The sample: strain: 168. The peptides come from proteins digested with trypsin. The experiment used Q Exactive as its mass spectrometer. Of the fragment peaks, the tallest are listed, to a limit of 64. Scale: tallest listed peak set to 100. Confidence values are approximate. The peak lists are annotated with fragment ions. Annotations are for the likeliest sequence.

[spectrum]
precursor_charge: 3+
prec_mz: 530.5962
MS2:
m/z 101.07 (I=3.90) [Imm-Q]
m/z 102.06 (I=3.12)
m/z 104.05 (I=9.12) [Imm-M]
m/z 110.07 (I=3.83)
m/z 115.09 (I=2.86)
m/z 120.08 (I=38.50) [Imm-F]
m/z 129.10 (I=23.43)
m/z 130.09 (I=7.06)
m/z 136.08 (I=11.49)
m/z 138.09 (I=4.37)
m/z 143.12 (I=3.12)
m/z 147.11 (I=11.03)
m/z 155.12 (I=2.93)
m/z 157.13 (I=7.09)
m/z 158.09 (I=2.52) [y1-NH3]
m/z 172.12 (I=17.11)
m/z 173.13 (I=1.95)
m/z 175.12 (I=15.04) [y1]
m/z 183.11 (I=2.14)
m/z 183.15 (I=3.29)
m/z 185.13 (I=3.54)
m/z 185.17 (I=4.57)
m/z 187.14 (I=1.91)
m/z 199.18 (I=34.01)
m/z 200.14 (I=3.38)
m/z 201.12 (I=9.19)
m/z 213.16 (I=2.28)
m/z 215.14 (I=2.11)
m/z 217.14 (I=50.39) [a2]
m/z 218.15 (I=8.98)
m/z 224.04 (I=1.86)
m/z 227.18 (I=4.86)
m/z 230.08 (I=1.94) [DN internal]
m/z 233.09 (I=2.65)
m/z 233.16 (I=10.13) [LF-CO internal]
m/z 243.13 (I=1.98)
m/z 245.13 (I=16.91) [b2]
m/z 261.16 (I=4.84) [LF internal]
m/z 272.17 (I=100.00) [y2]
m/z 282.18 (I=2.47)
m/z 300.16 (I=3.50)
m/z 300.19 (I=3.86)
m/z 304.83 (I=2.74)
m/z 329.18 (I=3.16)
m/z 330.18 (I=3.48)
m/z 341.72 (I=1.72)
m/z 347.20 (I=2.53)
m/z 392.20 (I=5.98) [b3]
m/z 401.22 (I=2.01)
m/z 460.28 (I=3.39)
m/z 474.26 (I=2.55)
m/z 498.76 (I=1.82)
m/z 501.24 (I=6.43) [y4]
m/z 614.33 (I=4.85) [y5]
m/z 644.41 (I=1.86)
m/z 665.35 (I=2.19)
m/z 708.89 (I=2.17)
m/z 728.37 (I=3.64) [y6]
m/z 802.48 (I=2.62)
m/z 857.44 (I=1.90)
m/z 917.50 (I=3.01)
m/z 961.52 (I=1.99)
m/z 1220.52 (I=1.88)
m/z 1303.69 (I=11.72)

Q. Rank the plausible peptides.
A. MLFIDNQNINDPR [very strong]